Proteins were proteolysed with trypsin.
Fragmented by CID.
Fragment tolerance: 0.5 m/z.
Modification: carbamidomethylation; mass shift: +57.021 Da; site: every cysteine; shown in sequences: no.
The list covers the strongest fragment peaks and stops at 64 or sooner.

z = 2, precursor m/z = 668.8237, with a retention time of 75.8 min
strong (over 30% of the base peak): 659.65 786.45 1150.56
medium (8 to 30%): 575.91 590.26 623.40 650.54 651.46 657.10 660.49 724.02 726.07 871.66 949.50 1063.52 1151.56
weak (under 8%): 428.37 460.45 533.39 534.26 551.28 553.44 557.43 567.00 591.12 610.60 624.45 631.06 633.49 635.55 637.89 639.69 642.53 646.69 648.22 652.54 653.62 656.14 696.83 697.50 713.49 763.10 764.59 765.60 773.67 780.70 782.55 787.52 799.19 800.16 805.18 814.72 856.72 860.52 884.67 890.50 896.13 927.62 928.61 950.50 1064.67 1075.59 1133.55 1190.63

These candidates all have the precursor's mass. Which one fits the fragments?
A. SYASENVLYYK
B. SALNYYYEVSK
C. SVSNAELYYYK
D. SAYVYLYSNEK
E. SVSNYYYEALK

E.

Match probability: 99%
Assigned peaks:
y4	460.45
b5-NH3	534.26
b5	551.28
y9^2	575.91
y5	623.40
y5+i	624.45
prec-H2O^2	659.65
y6	786.45
y6+i	787.52
y7	949.50
y7+i	950.50
y8	1063.52
y8+i	1064.67
y9-NH3	1133.55
y9	1150.56
y9+i	1151.56
b10	1190.63